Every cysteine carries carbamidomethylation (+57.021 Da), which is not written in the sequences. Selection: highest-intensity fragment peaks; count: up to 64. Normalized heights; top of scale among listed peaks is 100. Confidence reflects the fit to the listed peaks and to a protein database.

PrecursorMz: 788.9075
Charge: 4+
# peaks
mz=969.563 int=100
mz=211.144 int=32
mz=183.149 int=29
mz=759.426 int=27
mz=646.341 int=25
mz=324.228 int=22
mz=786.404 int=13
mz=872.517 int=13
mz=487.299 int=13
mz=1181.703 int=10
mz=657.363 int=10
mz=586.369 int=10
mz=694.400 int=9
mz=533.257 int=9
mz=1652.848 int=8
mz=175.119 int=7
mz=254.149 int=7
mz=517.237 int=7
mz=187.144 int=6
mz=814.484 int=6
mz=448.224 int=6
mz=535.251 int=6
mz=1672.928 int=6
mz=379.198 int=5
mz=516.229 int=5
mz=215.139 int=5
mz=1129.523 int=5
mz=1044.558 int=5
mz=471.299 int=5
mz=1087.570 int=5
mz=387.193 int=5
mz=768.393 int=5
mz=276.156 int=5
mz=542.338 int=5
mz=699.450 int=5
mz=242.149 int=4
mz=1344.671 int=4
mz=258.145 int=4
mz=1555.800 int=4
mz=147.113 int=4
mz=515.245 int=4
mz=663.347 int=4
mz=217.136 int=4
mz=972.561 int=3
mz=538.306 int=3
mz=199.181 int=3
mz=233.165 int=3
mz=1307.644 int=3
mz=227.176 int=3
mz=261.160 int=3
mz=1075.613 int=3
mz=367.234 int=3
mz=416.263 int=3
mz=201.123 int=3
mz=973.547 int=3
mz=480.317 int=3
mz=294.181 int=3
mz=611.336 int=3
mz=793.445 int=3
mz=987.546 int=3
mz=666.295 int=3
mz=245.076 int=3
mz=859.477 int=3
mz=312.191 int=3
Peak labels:
y8+	969.563
internal PI	211.144
internal PI-CO	183.149
y6+	759.426
y5+	646.341
internal PII	324.228
y7+	872.517
internal PIIFAD	657.363
y4+	533.257
y15+	1652.848
b3+	254.149
internal PPPS	379.198
y4-NH3+	516.229
internal PIIF	471.299
y2+	276.156
internal LQ	242.149
y12-NH3+	1344.671
y2-H2O+	258.145
y14+	1555.800
y1+	147.113
y4-H2O+	515.245
internal II-CO	199.181
internal IF-CO	233.165
internal II	227.176
internal IF	261.160
b4+	367.234
b5+	480.317
internal DE	245.076
Peptide call: GVPIIFADELDDSKPPPSSSMPLILQEEK
Reliability: 90%
PTMs: none | Formula: C141H226N32O47S | Calculated mass: 3151.5999 Da | Error: +0.3 ppm | Matched intensity: 65% | Cleavages seen: 12 of 28 | Measured neutral mass: 3151.601 Da | Order taken from the database: G1-P3, F6-K14, P16-M21, Q26-E27

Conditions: Organism: Cricetulus griseus. Recorded for this sample: strain: CHO cells; material: cells; extract: membrane fraction. enzyme=trypsin. Recorded on Q Exactive HF. These are deconvoluted peaks, so an ion of higher charge, the precursor included, can appear at its 1+ m/z.